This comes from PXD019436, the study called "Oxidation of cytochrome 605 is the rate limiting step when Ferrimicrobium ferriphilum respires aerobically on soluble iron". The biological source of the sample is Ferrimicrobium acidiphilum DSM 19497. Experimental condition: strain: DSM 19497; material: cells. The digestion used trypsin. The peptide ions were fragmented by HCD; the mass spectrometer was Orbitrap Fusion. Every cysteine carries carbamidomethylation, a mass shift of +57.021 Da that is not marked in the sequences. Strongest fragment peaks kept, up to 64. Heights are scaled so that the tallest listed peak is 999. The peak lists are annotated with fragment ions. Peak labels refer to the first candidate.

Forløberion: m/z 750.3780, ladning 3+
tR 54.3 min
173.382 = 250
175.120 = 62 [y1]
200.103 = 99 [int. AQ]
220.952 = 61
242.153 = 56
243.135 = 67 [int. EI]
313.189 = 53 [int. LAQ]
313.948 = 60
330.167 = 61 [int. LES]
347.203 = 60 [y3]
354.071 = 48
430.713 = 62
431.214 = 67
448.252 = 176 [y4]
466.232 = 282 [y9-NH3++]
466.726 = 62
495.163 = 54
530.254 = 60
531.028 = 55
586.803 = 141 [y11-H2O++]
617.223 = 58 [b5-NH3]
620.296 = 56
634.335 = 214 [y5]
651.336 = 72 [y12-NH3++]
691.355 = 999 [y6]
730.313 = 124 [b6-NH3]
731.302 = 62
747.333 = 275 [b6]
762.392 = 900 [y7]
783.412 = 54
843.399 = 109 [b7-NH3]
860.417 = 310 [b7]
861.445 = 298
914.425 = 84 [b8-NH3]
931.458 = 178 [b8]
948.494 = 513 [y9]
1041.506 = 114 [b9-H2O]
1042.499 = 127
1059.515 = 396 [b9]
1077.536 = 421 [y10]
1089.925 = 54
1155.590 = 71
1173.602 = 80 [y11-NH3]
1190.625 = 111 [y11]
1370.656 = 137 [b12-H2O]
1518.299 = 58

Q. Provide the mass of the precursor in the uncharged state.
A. The expression (m/z − 1.00728) × 3 evaluates to 2248.112 Da.

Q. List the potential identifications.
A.
  QNFDEILAQLESVAGWTTAR - firm

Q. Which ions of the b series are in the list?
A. b6, b7, b8 and b9.

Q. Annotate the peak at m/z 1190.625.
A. The identity of the m/z 1190.625 peak is y11: the last 11 residues (LESVAGWTTAR), charge 1+.